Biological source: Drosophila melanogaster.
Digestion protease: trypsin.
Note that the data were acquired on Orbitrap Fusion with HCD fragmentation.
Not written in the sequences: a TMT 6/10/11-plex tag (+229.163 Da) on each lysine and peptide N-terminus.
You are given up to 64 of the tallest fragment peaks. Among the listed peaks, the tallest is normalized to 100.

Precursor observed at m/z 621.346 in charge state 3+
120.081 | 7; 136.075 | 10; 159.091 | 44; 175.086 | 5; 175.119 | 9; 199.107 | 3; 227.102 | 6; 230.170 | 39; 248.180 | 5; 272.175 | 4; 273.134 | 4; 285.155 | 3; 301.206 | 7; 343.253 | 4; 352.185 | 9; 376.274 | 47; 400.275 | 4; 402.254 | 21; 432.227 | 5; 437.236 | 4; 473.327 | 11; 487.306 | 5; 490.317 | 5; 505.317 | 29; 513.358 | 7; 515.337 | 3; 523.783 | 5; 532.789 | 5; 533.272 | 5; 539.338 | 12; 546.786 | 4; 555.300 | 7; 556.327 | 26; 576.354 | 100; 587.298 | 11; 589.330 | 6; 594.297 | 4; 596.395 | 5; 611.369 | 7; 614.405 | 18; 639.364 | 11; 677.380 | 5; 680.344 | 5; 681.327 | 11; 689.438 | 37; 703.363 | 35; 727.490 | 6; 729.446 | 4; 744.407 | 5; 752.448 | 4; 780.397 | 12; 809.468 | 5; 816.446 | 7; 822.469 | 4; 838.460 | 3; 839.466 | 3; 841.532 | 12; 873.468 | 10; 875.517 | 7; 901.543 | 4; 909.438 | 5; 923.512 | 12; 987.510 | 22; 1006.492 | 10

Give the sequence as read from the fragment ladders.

With m/z 621.346 and charge 3+, the precursor has a neutral mass of 1861.016 Da.

y ladder, read from the C-terminal end, beginning with water plus a proton (19.018):
y1 376.274: +357.256 = K(+229.16)
y2 505.317: +129.043 = E
y3 576.354: +71.037 = A
y4 689.438: +113.084 = L/I
y5 875.517: +186.079 = W
From the last y ion to the intact peptide (MH+): 986.51 = unidentified residues

b series, read from the N-terminus, starting from a proton (1.007):
b1 301.206: +300.199 = A with the terminal +229.16
b2 402.254: +101.048 = T
b4 556.327: +154.073 = a gap (could be G + P, in either order)
b5 703.363: +147.036 = M(+15.99)
b6 816.446: +113.083 = L/I
b7 873.468: +57.022 = G
b8 987.510: +114.042 = N

These singly charged ions give only part of the sequence: AT[gap 154.073]M(ox)LGNWLAEK. Mass does not tell L from I, so L stands for either.

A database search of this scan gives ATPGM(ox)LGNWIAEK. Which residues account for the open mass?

Gap 154.073 -> PG (154.074)
Peptide mass: 1861.017 Da (calculated).

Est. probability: 99%
Interpreted peaks: 376.274 is y1+, 505.317 is y2+, 576.354 is y3+, 689.438 is y4+, 875.517 is y5+, 301.206 is b1+, 402.254 is b2+, 556.327 is b4+, 703.363 is b5+, 816.446 is b6+, 873.468 is b7+, 987.510 is b8+, 487.306 is y2-H2O+, 639.364 is b5-CH4SO+, 752.448 is b6-CH4SO+, 809.468 is b7-CH4SO+, 923.512 is b8-CH4SO+, 199.107 is int. TP, 285.155 is int. LGN, 159.091 is immonium W, 230.170 is tag ion